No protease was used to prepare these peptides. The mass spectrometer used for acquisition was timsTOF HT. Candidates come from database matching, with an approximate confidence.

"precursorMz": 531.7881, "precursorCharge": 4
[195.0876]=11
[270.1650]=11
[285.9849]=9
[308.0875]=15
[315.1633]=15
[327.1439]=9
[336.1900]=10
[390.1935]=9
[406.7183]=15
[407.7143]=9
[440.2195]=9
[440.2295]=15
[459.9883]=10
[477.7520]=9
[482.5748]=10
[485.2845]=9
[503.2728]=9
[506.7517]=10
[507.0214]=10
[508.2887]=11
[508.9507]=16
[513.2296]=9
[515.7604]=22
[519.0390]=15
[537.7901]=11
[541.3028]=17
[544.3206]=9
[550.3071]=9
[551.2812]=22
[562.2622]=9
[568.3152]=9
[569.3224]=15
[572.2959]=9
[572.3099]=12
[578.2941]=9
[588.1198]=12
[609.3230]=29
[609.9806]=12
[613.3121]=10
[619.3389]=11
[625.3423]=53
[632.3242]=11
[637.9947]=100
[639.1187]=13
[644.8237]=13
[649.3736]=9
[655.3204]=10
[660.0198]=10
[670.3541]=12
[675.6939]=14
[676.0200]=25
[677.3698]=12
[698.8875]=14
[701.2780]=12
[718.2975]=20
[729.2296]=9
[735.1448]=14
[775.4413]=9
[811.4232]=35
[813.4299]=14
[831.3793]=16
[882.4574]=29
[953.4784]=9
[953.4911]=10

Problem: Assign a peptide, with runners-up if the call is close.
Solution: VLSGEDKSNIKAAWGKIGGHG
Confidence: high, 99%

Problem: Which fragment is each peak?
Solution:
637.99	y19^3
625.34	y7
811.42	y8
882.46	y9
541.30	y11^2
440.23	y5
675.69	y20^3
195.09	y2-H2O
953.49	y10
507.02	y20^4
568.32	y6
327.14	y4
485.28	internal WGKI